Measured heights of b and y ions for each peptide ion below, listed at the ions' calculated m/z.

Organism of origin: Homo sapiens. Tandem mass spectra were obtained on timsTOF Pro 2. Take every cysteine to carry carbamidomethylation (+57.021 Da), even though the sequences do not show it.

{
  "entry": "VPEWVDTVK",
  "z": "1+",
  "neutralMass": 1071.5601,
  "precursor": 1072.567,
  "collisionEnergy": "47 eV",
  "peaks": [[347.229, 48, "y(3)"], [462.256, 36, "y(4)"], [512.250, 66, "b(4)"], [611.319, 39, "b(5)"], [726.346, 16, "b(6)"], [827.393, 49, "b(7)"], [876.446, 100, "y(7)"], [926.462, 37, "b(8)"], [973.499, 13, "y(8)"]]
}

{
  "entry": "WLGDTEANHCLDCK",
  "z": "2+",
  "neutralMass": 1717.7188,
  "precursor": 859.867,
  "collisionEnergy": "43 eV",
  "peaks": [[307.143, 100, "y(2)"], [422.170, 71, "y(3)"], [472.219, 60, "b(4)"], [695.285, 48, "y(5)"], [702.309, 42, "b(6)"], [832.344, 38, "y(6)"], [946.387, 12, "y(7)"], [1024.448, 66, "b(9)"], [1146.467, 65, "y(9)"], [1184.479, 42, "b(10)"], [1247.514, 67, "y(10)"], [1419.563, 24, "y(12)"]]
}

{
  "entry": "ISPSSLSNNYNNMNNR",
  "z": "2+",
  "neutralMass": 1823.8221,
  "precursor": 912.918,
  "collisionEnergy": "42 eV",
  "peaks": [[385.208, 41, "b(4)"], [403.205, 100, "y(3)"], [534.245, 71, "y(4)"], [648.288, 59, "y(5)"], [672.356, 38, "b(7)"], [762.331, 52, "y(6)"], [900.442, 34, "b(9)"], [925.394, 42, "y(7)"], [1039.437, 48, "y(8)"], [1153.480, 42, "y(9)"], [1240.512, 80, "y(10)"], [1353.596, 30, "y(11)"]]
}

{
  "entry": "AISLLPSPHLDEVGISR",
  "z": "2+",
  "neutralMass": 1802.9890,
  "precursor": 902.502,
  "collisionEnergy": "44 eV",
  "peaks": [[272.160, 100, "b(3)"], [385.245, 86, "b(4)"], [432.257, 69, "y(4)"], [498.329, 16, "b(5)"], [531.325, 80, "y(5)"], [595.381, 65, "b(6)"], [660.367, 44, "y(6)"], [682.413, 72, "b(7)"], [888.479, 54, "y(8)"], [1025.537, 61, "y(9)"], [1122.590, 36, "y(10)"], [1144.636, 80, "b(11)"], [1306.675, 76, "y(12)"]]
}

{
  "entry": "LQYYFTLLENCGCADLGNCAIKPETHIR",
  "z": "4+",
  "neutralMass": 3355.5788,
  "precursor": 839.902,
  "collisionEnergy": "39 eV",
  "peaks": [[405.213, 54, "b(3)"], [497.296, 32, "y(8)++"], [526.310, 46, "y(4)"], [568.277, 33, "b(4)"], [669.851, 70, "y(11)++"], [698.362, 29, "y(12)++"], [715.345, 40, "b(5)"], [752.405, 88, "y(6)"], [754.904, 71, "y(13)++"], [812.417, 77, "y(14)++"], [816.393, 30, "b(6)"], [847.936, 80, "y(15)++"], [880.500, 100, "y(7)"], [927.951, 93, "y(16)++"], [929.477, 17, "b(7)"], [956.462, 47, "y(17)++"], [993.584, 17, "y(8)"], [1064.621, 49, "y(9)"], [1093.499, 58, "y(19)++"], [1158.020, 41, "y(20)++"], [1171.603, 36, "b(9)"], [1395.716, 56, "y(12)"], [1694.864, 14, "y(15)"]]
}

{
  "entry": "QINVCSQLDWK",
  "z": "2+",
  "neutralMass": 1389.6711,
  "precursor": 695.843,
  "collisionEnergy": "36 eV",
  "peaks": [[333.192, 64, "y(2)"], [356.193, 72, "b(3)"], [448.219, 70, "y(3)"], [689.362, 48, "y(5)"], [776.394, 89, "y(6)"], [936.424, 74, "y(7)"], [1035.493, 100, "y(8)"], [1149.536, 54, "y(9)"]]
}

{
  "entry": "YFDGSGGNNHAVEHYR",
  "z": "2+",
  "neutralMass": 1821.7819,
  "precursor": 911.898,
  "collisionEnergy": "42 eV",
  "peaks": [[311.139, 39, "b(2)"], [338.182, 62, "y(2)"], [475.241, 58, "y(3)"], [483.187, 23, "b(4)"], [604.284, 60, "y(4)"], [627.241, 63, "b(6)"], [703.352, 12, "y(5)"], [774.389, 93, "y(6)"], [798.305, 24, "b(8)"], [911.448, 100, "y(7)"], [912.348, 12, "b(9)"], [1025.491, 9, "y(8)"], [1049.407, 35, "b(10)"], [1139.534, 34, "y(9)"], [1196.556, 47, "y(10)"], [1219.513, 13, "b(12)"], [1253.577, 39, "y(11)"], [1340.609, 26, "y(12)"], [1348.555, 41, "b(13)"], [1512.657, 33, "y(14)"]]
}

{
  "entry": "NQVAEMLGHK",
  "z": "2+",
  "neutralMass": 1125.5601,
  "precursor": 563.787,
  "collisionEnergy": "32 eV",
  "peaks": [[243.109, 28, "b(2)"], [341.193, 28, "y(3)"], [342.177, 19, "b(3)"], [413.214, 18, "b(4)"], [542.257, 20, "b(5)"], [585.318, 16, "y(5)"], [714.360, 34, "y(6)"], [785.397, 100, "y(7)"], [786.381, 26, "b(7)"], [884.466, 36, "y(8)"]]
}

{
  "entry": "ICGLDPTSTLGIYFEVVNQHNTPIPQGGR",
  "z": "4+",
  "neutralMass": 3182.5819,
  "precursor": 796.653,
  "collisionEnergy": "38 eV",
  "peaks": [[444.228, 33, "b(4)"], [514.273, 100, "y(5)"], [559.254, 50, "b(5)"], [627.357, 38, "y(6)"], [656.307, 11, "b(6)"], [659.834, 35, "y(12)++"], [709.368, 80, "y(13)++"], [724.410, 31, "y(7)"], [757.355, 66, "b(7)"], [758.903, 55, "y(14)++"], [823.424, 59, "y(15)++"], [825.458, 79, "y(8)"], [844.387, 41, "b(8)"], [896.958, 50, "y(16)++"], [939.501, 49, "y(9)"], [945.435, 61, "b(9)"], [978.490, 75, "y(17)++"], [1035.032, 56, "y(18)++"], [1058.519, 56, "b(10)"], [1063.542, 52, "y(19)++"], [1076.560, 29, "y(10)"], [1115.540, 22, "b(11)"], [1204.618, 39, "y(11)"], [1228.624, 17, "b(12)"], [1318.661, 30, "y(12)"]]
}

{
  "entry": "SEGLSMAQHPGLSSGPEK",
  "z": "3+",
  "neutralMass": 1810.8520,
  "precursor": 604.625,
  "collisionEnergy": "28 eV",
  "peaks": [[373.208, 31, "y(3)"], [474.219, 44, "b(5)"], [504.759, 14, "y(10)++"], [604.294, 34, "y(6)"], [604.307, 50, "y(12)++"], [669.827, 37, "y(13)++"], [713.343, 65, "y(14)++"], [717.378, 32, "y(7)"], [769.885, 28, "y(15)++"], [774.399, 43, "y(8)"], [798.396, 100, "y(16)++"], [862.917, 45, "y(17)++"], [871.452, 29, "y(9)"], [1008.511, 24, "y(10)"], [1136.569, 27, "y(11)"]]
}

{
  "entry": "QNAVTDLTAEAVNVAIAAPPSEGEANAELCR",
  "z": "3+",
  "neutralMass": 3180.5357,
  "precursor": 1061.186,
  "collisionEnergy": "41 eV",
  "peaks": [[448.234, 15, "y(3)"], [577.276, 22, "y(4)"], [715.322, 100, "y(13)++"], [762.356, 32, "y(6)"], [833.393, 27, "y(7)"], [843.421, 18, "b(8)"], [1043.500, 5, "b(10)"], [1114.537, 30, "b(11)"], [1429.638, 18, "y(13)"]]
}

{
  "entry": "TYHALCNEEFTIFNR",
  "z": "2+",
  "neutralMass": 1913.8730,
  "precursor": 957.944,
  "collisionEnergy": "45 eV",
  "peaks": [[402.177, 100, "b(3)"], [436.230, 30, "y(3)"], [473.214, 16, "b(4)"], [586.298, 63, "b(5)"], [650.362, 39, "y(5)"], [746.329, 21, "b(6)"], [797.430, 26, "y(6)"], [926.473, 47, "y(7)"], [989.415, 12, "b(8)"], [1055.516, 16, "y(8)"], [1118.457, 16, "b(9)"], [1169.559, 10, "y(9)"], [1329.589, 33, "y(10)"], [1442.673, 32, "y(11)"], [1513.710, 31, "y(12)"]]
}

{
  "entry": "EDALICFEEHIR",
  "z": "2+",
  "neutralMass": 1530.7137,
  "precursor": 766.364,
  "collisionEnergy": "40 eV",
  "peaks": [[316.114, 100, "b(3)"], [429.198, 93, "b(4)"], [554.305, 35, "y(4)"], [683.347, 56, "y(5)"], [702.313, 5, "b(6)"], [830.416, 93, "y(6)"], [990.446, 44, "y(7)"], [1103.530, 16, "y(8)"]]
}

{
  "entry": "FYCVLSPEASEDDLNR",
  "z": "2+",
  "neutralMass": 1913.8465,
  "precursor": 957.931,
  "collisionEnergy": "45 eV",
  "peaks": [[311.139, 25, "b(2)"], [402.246, 27, "y(3)"], [471.170, 64, "b(3)"], [517.273, 35, "y(4)"], [570.238, 73, "b(4)"], [632.300, 50, "y(5)"], [683.322, 29, "b(5)"], [761.342, 62, "y(6)"], [770.354, 30, "b(6)"], [848.374, 44, "y(7)"], [919.412, 33, "y(8)"], [996.450, 26, "b(8)"], [1048.454, 36, "y(9)"], [1145.507, 100, "y(10)"], [1232.539, 24, "y(11)"], [1345.623, 30, "y(12)"], [1444.691, 12, "y(13)"]]
}